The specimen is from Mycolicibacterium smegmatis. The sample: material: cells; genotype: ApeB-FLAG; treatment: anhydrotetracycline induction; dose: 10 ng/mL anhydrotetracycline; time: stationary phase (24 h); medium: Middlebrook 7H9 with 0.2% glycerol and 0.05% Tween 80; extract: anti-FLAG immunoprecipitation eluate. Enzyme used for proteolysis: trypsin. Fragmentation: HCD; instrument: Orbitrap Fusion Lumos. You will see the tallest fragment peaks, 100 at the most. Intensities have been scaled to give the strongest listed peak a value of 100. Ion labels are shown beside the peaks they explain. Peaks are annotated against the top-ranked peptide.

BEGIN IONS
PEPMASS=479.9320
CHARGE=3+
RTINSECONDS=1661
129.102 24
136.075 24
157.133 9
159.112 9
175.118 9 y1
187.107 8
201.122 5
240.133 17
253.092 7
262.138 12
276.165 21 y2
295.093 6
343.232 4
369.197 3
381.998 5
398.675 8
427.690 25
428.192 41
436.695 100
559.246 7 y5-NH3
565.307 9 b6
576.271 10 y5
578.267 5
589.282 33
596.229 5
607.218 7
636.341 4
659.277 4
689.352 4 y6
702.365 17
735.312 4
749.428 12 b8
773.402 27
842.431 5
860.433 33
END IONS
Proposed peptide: TAHVGVLALQGDTR
ID confidence: strong, 90%
Elemental formula: C61H104N20O20
Theoretical neutral mass: 1436.7736 Da
Precursor mass error: +0.4 ppm
Intensity explained: 14%